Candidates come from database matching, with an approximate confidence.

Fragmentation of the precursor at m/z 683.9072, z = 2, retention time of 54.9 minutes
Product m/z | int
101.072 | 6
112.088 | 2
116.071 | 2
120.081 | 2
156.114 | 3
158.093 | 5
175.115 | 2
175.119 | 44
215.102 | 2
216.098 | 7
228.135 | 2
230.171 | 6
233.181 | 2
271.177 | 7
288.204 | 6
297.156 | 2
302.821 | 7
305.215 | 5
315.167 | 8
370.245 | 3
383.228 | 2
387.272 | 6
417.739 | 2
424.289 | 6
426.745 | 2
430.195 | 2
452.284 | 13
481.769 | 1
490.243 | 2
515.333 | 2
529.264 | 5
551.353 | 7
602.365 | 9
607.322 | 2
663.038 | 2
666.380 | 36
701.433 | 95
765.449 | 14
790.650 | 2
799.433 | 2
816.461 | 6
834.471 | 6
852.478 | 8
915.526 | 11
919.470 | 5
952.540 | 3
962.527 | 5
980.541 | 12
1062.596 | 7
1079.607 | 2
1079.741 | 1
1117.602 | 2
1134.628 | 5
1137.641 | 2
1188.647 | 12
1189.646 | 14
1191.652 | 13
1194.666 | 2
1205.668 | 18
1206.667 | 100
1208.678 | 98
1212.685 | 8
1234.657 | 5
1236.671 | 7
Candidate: (tmtpro)-FVDVSQVIR
Confidence: secure, 99%
PTMs: a TMTpro tag on the N-terminus; Formula: C56[13C]7H104N14[15N]2O17; Calculated mass: 1365.7941 Da; Error: +4.2 ppm; Backbone bonds with an ion: 8 of 8; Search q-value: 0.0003; Protein's organism: Mus musculus; Order not fixed by the main ion series: none
Fragment matches:
y6 701.433
y1 175.119
b3 666.380
b4 765.449
b1 452.284
b6 980.541
y8 915.526
y5 602.365
b5 852.478
internal VSQ 315.167
b2 551.353
internal SQ 216.098
y2-NH3 271.177
immonium Q 101.072
y7 816.461
b5-H2O 834.471
y3 387.272
a1 424.289
y2 288.204
tag ion 305.215
b6-H2O 962.527
y1-NH3 158.093
y3-NH3 370.245
a6 952.540
internal DVSQ 430.195
internal VSQ-H2O 297.156
immonium R-NH3 112.088
internal QV 228.135
y4 515.333
y7-NH3 799.433
b7 1079.607
immonium F 120.081
internal VD 215.102

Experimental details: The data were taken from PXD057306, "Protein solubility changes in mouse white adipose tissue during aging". The sample material stems from Mus musculus. Sample conditions: run type: fraction series; material: white adipose tissue; fraction: basic pH reverse phase fraction 40. Peptides were produced with trypsin as the protease. Fragment spectra were generated by HCD and measured on Q Exactive HF.